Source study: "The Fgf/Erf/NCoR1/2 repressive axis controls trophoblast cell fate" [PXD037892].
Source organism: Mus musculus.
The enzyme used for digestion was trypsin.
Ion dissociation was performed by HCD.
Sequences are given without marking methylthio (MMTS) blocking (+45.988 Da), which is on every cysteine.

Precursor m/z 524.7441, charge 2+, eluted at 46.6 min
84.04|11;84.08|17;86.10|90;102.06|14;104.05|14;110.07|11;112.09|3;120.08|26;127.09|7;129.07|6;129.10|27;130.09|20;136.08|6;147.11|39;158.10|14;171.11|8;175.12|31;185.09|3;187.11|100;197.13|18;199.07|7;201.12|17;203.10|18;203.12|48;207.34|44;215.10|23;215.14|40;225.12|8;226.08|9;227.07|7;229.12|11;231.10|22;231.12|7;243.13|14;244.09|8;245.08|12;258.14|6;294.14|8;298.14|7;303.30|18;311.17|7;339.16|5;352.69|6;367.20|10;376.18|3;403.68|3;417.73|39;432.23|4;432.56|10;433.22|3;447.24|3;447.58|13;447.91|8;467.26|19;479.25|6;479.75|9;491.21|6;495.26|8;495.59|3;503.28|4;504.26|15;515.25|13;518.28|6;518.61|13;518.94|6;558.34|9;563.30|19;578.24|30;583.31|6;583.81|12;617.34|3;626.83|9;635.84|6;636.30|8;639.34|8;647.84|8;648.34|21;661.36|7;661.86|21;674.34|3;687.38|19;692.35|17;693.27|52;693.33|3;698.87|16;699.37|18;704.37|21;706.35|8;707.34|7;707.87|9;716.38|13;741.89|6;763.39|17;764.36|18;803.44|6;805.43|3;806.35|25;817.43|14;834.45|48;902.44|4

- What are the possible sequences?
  {"ELLDSDNDK": "confident, 99%"}

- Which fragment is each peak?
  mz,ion
86.10,imm L/I
693.27,y6+
215.14,a2+
147.11,y1+
578.24,y5+
129.10,y1-H2O+
806.35,y7+
130.09,y1-NH3+
84.08,imm K-NH3
102.06,a1+
243.13,b2+
84.04,imm E-H2O
225.12,b2-H2O+
491.21,y4+
403.68,y7++
376.18,y3+
Probably mixed in: DVFERPSAK/2 at m/z 524.77, with b2+ 215.10, y5+ 558.34, y6+ 687.38, y7+ 834.45, b8+ 902.44